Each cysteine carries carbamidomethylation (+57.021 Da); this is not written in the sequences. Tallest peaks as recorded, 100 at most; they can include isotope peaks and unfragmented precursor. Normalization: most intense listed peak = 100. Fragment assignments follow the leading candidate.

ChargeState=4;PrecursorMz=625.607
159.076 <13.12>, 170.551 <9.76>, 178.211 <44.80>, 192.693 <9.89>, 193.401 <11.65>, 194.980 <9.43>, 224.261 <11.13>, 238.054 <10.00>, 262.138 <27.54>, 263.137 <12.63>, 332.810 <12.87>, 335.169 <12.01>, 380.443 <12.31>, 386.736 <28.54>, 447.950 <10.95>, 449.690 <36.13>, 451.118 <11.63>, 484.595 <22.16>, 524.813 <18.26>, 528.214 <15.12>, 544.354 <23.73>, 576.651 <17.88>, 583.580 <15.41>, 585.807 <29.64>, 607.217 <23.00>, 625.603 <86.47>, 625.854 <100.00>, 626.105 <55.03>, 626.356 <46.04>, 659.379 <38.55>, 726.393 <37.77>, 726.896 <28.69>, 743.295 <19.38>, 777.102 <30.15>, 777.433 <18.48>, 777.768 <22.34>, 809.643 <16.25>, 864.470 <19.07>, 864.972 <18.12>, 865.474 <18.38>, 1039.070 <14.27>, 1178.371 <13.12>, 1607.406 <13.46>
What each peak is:
- y5, 544.354
- y6, 659.379
- y7++, 386.736
- y11++, 585.807
- y14++, 726.393
- y14+++, 484.595
- y22+++, 777.102
- b10++, 524.813
- b17++, 864.470
- b17+++, 576.651
- precursor++++, 625.603
- precursor++++ M+1, 625.854
- precursor++++ M+2, 626.105
- precursor++++ M+3, 626.356
- y14++ M+1, 726.896
- y22+++ M+1, 777.433
- y22+++ M+2, 777.768
- b17++ M+1, 864.972
- b17++ M+2, 865.474
Call: AVLKVHSQGKPIAPDADLDGLAKR
Chance of being right: 90%
Elemental formula: C110H187N33O33 | Intensity explained: 63% | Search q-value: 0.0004 | Organism: Mycolicibacterium smegmatis | Neutral mass: 2498.399 Da

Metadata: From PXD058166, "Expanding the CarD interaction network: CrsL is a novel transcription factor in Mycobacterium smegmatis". The material is from Mycolicibacterium smegmatis. Experimental condition: material: cells; genotype: ApeB-FLAG; treatment: anhydrotetracycline induction; dose: 10 ng/mL anhydrotetracycline; time: stationary phase (24 h); medium: Middlebrook 7H9 with 0.2% glycerol and 0.05% Tween 80; extract: anti-FLAG immunoprecipitation eluate. Proteins were cut into peptides with trypsin. Fragmentation was carried out by HCD, with Orbitrap Fusion Lumos as the instrument.